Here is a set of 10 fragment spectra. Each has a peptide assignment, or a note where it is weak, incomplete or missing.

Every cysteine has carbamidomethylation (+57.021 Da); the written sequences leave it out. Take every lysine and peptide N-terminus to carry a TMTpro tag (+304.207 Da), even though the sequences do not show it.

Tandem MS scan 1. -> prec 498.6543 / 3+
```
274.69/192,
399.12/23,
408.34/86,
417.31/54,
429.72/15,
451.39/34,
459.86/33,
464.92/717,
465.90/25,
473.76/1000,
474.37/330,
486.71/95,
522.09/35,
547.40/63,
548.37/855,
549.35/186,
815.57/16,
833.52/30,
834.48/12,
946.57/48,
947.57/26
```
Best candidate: NLLSTLPK (prob. 90%)
Error: -4.2 ppm
Intensity explained: 84%
Order not shown by the fragments: N1-T5
Identified fragments:
274.69 y_2++
408.34 b_5-H2O++
417.31 b_5++
451.39 y_1
464.92 b_6-H2O++
473.76 b_6++
548.37 y_2
549.35 y_2 iso1
833.52 b_5
834.48 b_5 iso1
946.57 b_6
947.57 b_6 iso1

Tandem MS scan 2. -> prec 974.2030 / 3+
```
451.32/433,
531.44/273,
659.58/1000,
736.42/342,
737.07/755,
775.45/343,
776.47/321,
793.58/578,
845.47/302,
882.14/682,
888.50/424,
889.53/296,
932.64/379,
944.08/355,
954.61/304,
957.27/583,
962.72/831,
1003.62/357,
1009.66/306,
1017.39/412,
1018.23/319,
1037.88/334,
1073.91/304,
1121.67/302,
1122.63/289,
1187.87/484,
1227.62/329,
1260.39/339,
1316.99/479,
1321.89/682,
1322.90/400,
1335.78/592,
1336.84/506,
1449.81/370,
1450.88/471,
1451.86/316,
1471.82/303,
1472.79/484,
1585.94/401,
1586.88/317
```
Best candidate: IIGGNSQFTINPSTGQIITSALLDR (prob. 90%)
Error: -4.1 ppm
Intensity explained: 35%
Order not shown by the fragments: I1-I2, G3-S6, Q7-F8, T9-I10, P12-I17, T19-R25
Identified fragments:
531.44 b_2
736.42 y_14++
775.45 y_7
793.58 y_15++
888.50 y_8
889.53 y_8 iso1
1017.39 b_17++
1037.88 y_19++
1073.91 b_18++
1121.67 b_8
1335.78 b_10
1336.84 b_10 iso1
1449.81 b_11
1471.82 y_14
1585.94 y_15
1586.88 y_15 iso1

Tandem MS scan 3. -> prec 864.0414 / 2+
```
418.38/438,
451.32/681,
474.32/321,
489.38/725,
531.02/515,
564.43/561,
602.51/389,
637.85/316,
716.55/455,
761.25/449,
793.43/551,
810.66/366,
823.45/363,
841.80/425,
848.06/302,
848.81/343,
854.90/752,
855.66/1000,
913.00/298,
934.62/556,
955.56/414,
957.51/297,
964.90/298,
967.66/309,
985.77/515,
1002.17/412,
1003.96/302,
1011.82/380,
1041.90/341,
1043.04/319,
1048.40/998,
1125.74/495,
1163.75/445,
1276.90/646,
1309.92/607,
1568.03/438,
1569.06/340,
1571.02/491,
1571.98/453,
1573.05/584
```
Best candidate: LALNFATQIK (prob. 99%)
Error: +2.6 ppm
Intensity explained: 38%
Order not shown by the fragments: F5-A6, T7-Q8
Identified fragments:
418.38 b_1
451.32 y_1
489.38 b_2
564.43 y_2
602.51 b_3
716.55 b_4
854.90 precursor-H2O++
934.62 b_6
1011.82 y_6
1125.74 y_7
1163.75 b_8
1276.90 b_9
1309.92 y_9

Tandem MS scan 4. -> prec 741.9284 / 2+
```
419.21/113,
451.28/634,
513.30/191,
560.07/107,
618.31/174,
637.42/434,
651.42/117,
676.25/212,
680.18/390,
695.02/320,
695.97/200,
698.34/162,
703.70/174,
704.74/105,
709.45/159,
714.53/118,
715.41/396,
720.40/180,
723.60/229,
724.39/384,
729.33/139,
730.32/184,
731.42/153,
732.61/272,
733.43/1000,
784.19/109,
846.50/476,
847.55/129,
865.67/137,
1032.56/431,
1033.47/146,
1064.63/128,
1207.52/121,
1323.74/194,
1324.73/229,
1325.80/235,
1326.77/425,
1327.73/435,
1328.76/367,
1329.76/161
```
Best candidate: NAQLDADK (prob. 98%)
Error: +5.9 ppm
Intensity explained: 27%
Order not shown by the fragments: A2-Q3, L4-D5, A6-D7
Identified fragments:
419.21 b_1
451.28 y_1
618.31 b_3
637.42 y_3
714.53 b_4-NH3
846.50 b_5
865.67 y_5
1032.56 b_7
1033.47 b_7 iso1
1064.63 y_7

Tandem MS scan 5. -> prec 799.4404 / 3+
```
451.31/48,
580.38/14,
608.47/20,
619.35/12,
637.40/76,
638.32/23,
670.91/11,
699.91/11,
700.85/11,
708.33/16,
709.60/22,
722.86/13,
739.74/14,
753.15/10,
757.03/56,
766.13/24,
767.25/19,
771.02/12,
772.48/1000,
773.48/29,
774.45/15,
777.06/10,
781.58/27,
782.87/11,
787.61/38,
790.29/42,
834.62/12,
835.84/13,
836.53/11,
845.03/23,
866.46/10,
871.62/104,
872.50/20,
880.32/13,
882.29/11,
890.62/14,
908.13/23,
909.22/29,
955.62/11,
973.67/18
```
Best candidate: LFSTAMFLDSLASAGEK (prob. 90%)
Error: +1.6 ppm
Intensity explained: 22%
Order not shown by the fragments: L1-L8, D9-S10, A12-S13
Identified fragments:
451.31 y_1
608.47 b_8++
637.40 y_3
638.32 y_3 iso1
709.60 b_10++
757.03 b_11-H2O++
766.13 b_11++
845.03 b_13++
871.62 b_14-H2O++
909.22 b_15++

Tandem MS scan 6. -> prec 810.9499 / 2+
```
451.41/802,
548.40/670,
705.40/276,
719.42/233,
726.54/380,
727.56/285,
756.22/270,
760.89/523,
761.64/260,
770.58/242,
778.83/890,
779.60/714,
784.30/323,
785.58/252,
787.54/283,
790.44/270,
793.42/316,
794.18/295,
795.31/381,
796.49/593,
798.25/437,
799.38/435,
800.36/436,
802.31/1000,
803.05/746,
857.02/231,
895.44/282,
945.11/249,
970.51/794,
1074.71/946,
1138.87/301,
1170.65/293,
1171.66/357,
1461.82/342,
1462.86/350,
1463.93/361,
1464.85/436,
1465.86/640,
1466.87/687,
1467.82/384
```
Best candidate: EAFNEFQK (prob. 45%); else QDFFQEAK (prob. 10%); else something unlisted (prob. 45%)
Another sequence also explains some of the peaks.
Identified fragments, assuming the first:
451.41 y_1
726.54 y_3
802.31 precursor-H2O++
895.44 b_5
1170.65 b_7

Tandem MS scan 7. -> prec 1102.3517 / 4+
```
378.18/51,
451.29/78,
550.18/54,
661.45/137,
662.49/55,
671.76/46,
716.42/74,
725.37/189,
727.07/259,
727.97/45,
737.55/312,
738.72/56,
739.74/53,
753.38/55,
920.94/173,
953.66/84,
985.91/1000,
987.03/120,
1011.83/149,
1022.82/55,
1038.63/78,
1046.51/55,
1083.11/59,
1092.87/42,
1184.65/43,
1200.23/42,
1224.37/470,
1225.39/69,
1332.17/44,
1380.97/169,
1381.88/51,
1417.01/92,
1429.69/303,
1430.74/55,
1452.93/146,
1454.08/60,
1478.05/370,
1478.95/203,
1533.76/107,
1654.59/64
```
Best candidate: KPPPAPQQPPPPPAPHPQQHPQQHPQNQAHGK (prob. 90%)
Error: -2.3 ppm
Intensity explained: 72%
Order not shown by the fragments: P2-A5, P6-Q8, P12-Q22, Q23-Q28, A29-G31
Identified fragments:
451.29 y_1
716.42 y_4
725.37 y_10++
727.07 b_8++
737.55 b_1
738.72 b_1 iso1
920.94 y_22+++ or b_12++
953.66 y_23+++
985.91 y_24+++
1011.83 b_4-NH3
1224.37 y_31+++
1332.17 y_21++
1380.97 y_22++
1429.69 y_23++
1452.93 b_8
1454.08 b_8 iso1
1478.05 y_24++
1654.59 y_27++

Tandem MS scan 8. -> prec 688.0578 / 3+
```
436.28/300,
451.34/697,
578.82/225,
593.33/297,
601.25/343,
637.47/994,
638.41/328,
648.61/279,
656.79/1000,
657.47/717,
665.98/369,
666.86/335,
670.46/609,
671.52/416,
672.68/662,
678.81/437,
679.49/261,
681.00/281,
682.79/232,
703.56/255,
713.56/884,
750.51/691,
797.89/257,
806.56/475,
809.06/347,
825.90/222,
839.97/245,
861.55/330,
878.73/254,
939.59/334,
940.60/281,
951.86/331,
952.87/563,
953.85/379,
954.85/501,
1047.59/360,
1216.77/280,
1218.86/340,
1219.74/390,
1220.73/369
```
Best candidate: LSQVEGEHQLWK (prob. 99%)
Error: +0.6 ppm
Intensity explained: 41%
Order not shown by the fragments: L1-V4, G6-E7
Identified fragments:
451.34 y_1
601.25 y_7++
637.47 y_2
638.41 y_2 iso1
656.79 b_9++
665.98 y_8++
713.56 b_10++
750.51 y_3
797.89 b_11-NH3++ or b_11-H2O++
806.56 b_11++
861.55 b_5
878.73 y_4
1047.59 b_7

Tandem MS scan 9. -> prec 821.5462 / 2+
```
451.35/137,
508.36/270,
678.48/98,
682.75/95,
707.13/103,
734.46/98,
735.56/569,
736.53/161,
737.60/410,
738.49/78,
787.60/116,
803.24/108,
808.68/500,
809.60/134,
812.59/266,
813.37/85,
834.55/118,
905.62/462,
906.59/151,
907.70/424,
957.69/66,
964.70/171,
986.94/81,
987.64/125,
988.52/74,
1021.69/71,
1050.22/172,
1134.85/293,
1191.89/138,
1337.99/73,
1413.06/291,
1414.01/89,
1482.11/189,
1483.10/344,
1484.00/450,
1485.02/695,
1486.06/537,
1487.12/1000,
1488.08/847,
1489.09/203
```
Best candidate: KAVGGLGK (prob. 99%)
Error: +1.2 ppm
Intensity explained: 43%
Order not shown by the fragments: none
Identified fragments:
451.35 y_1
508.36 y_2
678.48 y_4
735.56 y_5
736.53 y_5 iso1
737.60 b_1
738.49 b_1 iso1
808.68 b_2
809.60 b_2 iso1
812.59 precursor-H2O++
834.55 y_6
905.62 y_7
906.59 y_7 iso1
907.70 b_3
964.70 b_4
1021.69 b_5
1134.85 b_6
1191.89 b_7

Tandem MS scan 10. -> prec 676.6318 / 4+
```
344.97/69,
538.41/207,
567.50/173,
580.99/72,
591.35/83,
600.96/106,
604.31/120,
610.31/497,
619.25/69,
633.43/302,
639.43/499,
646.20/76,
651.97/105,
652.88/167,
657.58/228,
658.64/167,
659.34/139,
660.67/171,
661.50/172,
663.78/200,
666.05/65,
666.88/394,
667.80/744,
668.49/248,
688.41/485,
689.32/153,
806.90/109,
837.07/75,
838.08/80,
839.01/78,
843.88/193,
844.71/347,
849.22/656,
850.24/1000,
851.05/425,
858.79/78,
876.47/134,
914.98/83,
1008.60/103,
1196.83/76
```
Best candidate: KKQNSNSQSTPGSSGQR (prob. 90%)
Error: +3.7 ppm
Intensity explained: 26%
Order not shown by the fragments: K1-N6, S7-Q8, G12-Q16
Identified fragments:
344.97 y_7++
591.35 y_6
610.31 b_8+++
639.43 b_9+++
688.41 y_7
689.32 y_7 iso1
806.90 b_6++
843.88 b_16+++
876.47 y_9
914.98 b_8++
1008.60 b_10++

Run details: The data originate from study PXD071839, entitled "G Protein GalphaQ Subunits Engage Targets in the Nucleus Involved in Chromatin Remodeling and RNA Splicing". The sample was sourced from Homo sapiens. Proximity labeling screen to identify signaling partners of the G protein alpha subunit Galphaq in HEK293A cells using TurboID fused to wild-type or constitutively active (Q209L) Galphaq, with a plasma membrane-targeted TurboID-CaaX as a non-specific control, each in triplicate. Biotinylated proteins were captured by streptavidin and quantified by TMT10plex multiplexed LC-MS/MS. Conditions of this sample: strain: HEK293A; material: cells; extract: streptavidin pulldown of biotinylated proteins; multiplexed conditions: Galphaq(Q209L)-TurboID, Galphaq(wild type)-TurboID, TurboID-CaaX control. Proteins were proteolysed with trypsin. Instrument: Orbitrap Fusion, CID. Fragment m/z values are accurate only to about 0.5.